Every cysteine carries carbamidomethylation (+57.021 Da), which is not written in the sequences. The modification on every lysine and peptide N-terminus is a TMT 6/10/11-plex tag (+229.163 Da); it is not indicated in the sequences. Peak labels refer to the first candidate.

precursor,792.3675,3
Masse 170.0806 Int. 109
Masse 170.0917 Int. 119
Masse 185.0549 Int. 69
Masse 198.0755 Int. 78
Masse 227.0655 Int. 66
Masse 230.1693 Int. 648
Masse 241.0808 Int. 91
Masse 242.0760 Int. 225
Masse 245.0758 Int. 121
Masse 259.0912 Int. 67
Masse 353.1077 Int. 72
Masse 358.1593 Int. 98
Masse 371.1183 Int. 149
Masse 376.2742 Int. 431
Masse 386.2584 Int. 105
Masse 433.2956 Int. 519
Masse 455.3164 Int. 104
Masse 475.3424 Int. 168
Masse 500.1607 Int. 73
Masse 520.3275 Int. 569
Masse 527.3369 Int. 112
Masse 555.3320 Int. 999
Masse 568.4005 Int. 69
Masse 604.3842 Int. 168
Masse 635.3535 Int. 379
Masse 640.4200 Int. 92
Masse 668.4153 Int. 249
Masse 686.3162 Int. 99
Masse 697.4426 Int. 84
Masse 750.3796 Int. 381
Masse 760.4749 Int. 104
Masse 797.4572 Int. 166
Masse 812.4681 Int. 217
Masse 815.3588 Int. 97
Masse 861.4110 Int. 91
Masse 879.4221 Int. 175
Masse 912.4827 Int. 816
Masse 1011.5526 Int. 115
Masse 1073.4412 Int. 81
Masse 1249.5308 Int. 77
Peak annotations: 376.2742 y1 +K, 475.3424 y2 +V, 604.3842 y3 +E, 760.4749 y5 +GV, 686.3162 b4-H3PO4, 815.3588 b5-H3PO4, 1073.4412 b7-H3PO4, 230.1693 whole tag
Candidate: EES(+79.97)EEEEVDETGVEVK
Estimated confidence: probable
Mods: phosphorylation on S3
Calculated monoisotopic mass: 2374.0718 Da
Bond coverage: 4 of 15
Precursor neutral mass: 2374.081 Da
Order not fixed by the main ion series: E1-T11, G12-V13

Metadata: Organism: Homo sapiens. The sample: material: biliary tract cancer cells; strain: KKU-100; time: 15 min; extract: Fe(III)-IMAC phosphopeptide enrichment. Protein cleavage by trypsin. Spectrometer: Q Exactive.